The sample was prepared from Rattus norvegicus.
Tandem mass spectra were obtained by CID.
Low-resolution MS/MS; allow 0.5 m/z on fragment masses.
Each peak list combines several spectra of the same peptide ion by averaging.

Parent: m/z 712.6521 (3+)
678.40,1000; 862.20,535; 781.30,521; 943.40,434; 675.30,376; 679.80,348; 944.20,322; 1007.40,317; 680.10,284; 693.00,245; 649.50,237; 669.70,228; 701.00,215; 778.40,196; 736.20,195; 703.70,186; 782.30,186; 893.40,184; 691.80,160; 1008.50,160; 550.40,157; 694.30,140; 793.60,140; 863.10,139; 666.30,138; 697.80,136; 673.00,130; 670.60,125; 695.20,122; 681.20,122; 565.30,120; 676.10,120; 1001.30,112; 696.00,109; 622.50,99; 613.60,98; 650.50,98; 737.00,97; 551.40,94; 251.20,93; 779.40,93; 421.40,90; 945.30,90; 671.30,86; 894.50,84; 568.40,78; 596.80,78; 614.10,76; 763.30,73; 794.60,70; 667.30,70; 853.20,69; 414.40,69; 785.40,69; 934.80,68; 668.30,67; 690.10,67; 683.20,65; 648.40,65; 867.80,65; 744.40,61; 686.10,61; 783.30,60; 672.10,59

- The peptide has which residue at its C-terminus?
  Residue: arginine (R).

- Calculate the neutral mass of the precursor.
  The value is 2134.934 Da, the product of (m/z − 1.00728) and 3.

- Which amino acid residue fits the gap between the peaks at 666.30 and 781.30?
  Gap: 115.00 | Match: aspartate (D) | Residue mass: 115.03

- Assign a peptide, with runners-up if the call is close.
  (ac)-AHYHDDYGKNDEVEFVR
Confidence in the match: confident, 99%

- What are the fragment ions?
  y3 421.40, y4 550.40, y5 649.50, y6 778.40, y7 893.40, y8 1007.40, y9 2+ 568.40, y10 2+ 596.80, y11 2+ 678.40, y13 2+ 793.60, y14 2+ 862.20, y15 2+ 943.40, y16 3+ 675.30, b2 251.20, b3 414.40, b5 666.30, b6 781.30, b8 1001.30, b9 2+ 565.30, b10 2+ 622.50, b11 2+ 679.80, b12 2+ 744.40, b5-H2O 648.40, b6-H2O 763.30, y5 isotope 650.50, b5 isotope 667.30, y6 isotope 779.40, b6 isotope 782.30, y7 isotope 894.50, y8 isotope 1008.50

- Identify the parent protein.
  Uricase (Uox, P09118), residues 2 to 18.